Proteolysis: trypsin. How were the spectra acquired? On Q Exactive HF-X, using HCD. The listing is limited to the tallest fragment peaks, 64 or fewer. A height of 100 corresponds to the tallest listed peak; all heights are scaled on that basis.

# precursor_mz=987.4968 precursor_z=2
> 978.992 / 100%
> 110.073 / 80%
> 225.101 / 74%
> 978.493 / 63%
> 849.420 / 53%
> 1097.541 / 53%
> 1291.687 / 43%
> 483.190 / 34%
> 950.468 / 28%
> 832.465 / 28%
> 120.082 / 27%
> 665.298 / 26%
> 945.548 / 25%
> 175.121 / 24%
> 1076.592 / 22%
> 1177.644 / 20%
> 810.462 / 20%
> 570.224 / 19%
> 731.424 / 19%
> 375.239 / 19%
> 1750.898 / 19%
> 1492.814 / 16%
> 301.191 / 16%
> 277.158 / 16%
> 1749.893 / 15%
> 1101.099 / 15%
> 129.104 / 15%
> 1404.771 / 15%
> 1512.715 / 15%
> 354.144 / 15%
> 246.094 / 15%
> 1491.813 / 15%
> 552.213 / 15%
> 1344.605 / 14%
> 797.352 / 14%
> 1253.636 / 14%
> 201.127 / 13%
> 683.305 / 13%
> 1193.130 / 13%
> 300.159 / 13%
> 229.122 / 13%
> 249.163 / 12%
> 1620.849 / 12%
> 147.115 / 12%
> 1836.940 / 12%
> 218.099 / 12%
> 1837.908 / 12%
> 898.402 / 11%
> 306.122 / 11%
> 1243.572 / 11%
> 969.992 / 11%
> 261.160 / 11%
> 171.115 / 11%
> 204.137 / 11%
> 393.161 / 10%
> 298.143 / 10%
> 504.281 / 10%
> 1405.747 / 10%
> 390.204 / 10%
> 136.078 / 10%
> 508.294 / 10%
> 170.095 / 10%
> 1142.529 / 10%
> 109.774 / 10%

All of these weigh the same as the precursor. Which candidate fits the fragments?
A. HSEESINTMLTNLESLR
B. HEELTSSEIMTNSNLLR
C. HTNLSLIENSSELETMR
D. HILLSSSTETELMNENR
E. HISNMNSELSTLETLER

Option A.

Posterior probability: 99%
Fragment annotation:
mz,ion
978.992,precursor-H2O²⁺ isotope
110.073,imm(H)
225.101,b2
978.493,precursor-H2O²⁺
1291.687,y11
483.190,b4
832.465,y7
665.298,b6-H2O
945.548,y8
175.121,y1
1076.592,y9
1177.644,y10
570.224,b5
375.239,y3
1750.898,y15 isotope
1492.814,y13 isotope
1749.893,y15
1404.771,y12
354.144,b3
1491.813,y13
552.213,b5-H2O
797.352,b7
201.127,internal-SI
683.305,b6
1620.849,y14
1836.940,y16
898.402,b8
1243.572,b11
504.281,y4
1142.529,b10
Another precursor seems to contribute: EVSFGSDGVFTPEDFVSR (2+, m/z 987.97): b2 229.122, y4 508.294, y7 849.420, y8 950.468, y9 1097.541, y11 1253.636, y14 1512.715